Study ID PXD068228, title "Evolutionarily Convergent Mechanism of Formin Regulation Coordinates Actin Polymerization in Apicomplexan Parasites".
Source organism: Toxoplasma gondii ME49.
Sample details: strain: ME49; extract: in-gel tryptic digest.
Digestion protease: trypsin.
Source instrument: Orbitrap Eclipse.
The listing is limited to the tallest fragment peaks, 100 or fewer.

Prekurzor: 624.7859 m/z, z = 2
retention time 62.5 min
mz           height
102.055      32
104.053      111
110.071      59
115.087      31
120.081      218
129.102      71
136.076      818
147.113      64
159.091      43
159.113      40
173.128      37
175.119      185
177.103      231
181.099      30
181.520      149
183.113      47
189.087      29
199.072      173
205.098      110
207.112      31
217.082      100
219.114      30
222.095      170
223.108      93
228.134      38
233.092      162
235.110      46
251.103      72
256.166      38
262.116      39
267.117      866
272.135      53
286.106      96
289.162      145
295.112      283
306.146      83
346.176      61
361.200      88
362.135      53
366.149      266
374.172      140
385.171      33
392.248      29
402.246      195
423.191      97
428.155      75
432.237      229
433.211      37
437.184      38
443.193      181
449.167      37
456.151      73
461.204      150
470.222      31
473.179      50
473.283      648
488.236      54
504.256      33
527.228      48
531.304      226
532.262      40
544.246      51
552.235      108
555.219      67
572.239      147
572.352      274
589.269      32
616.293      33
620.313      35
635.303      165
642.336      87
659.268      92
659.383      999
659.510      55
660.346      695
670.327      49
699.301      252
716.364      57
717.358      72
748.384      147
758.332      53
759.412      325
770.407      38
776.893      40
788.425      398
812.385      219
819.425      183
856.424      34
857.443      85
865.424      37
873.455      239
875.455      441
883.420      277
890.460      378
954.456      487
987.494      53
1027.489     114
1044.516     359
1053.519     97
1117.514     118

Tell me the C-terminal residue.
Lysine (K)

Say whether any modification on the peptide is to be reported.
Yes, it is modified: oxidation on M8.

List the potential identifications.
MYAALFEM[Oxidation]EK
Confidence: 99%

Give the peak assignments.
147.11: y(1)+, 423.19: y(3)+, 552.24: y(4)+, 699.30: y(5)+, 812.39: y(6)+, 883.42: y(7)+, 954.46: y(8)+, 1117.51: y(9)+, 295.11: b(2)+, 366.15: b(3)+, 437.18: b(4)+, 129.10: y(1)-H2O+, 488.24: y(4)-CH4SO+, 635.30: y(5)-CH4SO+, 748.38: y(6)-CH4SO+, 819.43: y(7)-CH4SO+, 865.42: y(7)-H2O+, 433.21: y(7)-H2O++, 890.46: y(8)-CH4SO+, 1053.52: y(9)-CH4SO+, 532.26: b(5)-H2O+, 267.12: a(2)+, 256.17: internal AAL, 306.15: internal YAA, 102.06: imm(E), 104.05: imm(M), 120.08: imm(F), 136.08: imm(Y)
Likely co-fragmented peptide: GFGNNVEVAWR, charge 2, m/z 624.81; its peaks: 175.12: y(1)+, 205.10: b(2)+, 262.12: b(3)+, 361.20: y(2)+, 432.24: y(3)+, 531.30: y(4)+, 589.27: b(6)+, 660.35: y(5)+, 759.41: y(6)+, 873.46: y(7)+, 987.49: y(8)+, 1044.52: y(9)+